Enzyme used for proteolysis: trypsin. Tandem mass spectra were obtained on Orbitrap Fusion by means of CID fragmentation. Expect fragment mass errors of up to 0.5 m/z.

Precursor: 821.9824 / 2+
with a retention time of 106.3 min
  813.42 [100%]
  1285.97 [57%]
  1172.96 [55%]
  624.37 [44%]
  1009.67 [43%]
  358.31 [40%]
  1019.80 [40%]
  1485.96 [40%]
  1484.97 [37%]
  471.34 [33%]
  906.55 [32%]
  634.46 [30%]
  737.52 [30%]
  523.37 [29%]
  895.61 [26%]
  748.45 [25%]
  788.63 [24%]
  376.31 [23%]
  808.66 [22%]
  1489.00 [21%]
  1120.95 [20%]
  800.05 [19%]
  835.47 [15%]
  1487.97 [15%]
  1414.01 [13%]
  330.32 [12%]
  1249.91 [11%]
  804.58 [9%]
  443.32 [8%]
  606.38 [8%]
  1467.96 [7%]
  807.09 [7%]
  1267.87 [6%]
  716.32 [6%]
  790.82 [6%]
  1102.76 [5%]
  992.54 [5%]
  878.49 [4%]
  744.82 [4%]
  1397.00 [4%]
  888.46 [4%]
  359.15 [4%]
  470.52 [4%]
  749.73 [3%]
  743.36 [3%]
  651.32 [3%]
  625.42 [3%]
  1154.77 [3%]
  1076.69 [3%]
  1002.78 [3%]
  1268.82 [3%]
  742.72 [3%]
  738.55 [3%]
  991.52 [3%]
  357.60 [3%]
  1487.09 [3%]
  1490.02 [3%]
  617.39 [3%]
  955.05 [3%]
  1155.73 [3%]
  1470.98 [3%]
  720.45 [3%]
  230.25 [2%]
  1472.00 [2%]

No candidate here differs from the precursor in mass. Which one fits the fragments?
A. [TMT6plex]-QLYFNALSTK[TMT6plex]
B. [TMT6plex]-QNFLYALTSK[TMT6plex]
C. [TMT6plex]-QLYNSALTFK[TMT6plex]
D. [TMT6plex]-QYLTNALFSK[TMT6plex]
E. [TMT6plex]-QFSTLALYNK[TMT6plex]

Option C. The counts of b and y ions that match are 10 for A, 6 for B, 18 for C, 6 for D and 4 for E.

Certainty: near certain, 99%
Matched peaks: 376.31 -> y1+ | 523.37 -> y2+ | 624.37 -> y3+ | 737.52 -> y4+ | 808.66 -> y5+ | 895.61 -> y6+ | 1009.67 -> y7+ | 1172.96 -> y8+ | 1285.97 -> y9+ | 358.31 -> b1+ | 471.34 -> b2+ | 634.46 -> b3+ | 748.45 -> b4+ | 835.47 -> b5+ | 906.55 -> b6+ | 1019.80 -> b7+ | 992.54 -> y7-NH3+ | 1154.77 -> y8-H2O+ | 617.39 -> b3-NH3+ | 888.46 -> b6-H2O+ | 1102.76 -> b8-H2O+ | 330.32 -> a1+ | 443.32 -> a2+ | 813.42 -> parent-H2O++ | 359.15 -> b1+ M+1 | 625.42 -> y3+ M+1 | 738.55 -> y4+ M+1